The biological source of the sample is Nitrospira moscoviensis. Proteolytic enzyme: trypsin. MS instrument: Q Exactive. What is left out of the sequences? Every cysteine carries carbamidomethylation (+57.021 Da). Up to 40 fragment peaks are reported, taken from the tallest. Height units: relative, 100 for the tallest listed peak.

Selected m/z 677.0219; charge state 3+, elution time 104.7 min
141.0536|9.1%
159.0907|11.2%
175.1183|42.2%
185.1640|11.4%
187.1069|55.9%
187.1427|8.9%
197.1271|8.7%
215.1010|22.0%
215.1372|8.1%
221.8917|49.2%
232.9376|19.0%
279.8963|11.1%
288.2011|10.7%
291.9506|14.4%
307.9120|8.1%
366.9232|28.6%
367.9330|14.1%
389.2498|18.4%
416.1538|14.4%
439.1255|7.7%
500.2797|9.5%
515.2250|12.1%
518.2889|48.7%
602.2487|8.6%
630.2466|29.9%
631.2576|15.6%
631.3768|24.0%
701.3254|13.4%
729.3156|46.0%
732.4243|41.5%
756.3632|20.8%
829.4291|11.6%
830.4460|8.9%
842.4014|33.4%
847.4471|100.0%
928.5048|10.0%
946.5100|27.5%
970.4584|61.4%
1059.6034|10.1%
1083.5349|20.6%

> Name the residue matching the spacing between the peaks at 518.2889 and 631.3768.
The step is 113.0879; leucine or isoleucine (L/I) has residue mass 113.0841 and matches it.

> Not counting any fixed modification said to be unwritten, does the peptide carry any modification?
No modifications to list.

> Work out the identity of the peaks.
175.12 y1, 288.20 y2, 389.25 y3, 518.29 y4, 631.38 y5, 732.42 y6, 847.45 y7, 946.51 y8, 1059.60 y9, 215.10 b2, 630.25 b5, 729.32 b6, 842.40 b7, 970.46 b8, 1083.53 b9, 500.28 y4-H2O, 829.43 y7-H2O, 928.50 y8-H2O, 187.11 a2, 701.33 a6, 187.14 internal TI-CO, 197.13 internal TI-H2O, 215.14 internal TI, 416.15 internal YDH, 515.23 internal VYDH

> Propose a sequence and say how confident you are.
DVYDHVIQIVDTIETLR
Certainty: 0.99

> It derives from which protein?
Magnesium transport protein CorA (corA, A0A0K2GKM9), residues 253 to 269.

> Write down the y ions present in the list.
y1, y2, y3, y4, y5, y6, y7, y8 and y9.

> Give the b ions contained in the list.
b2, b5, b6, b7, b8 and b9.

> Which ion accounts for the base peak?
Identity of m/z 847.4471: y7 - the last 7 residues (DTIETLR), charge 1+.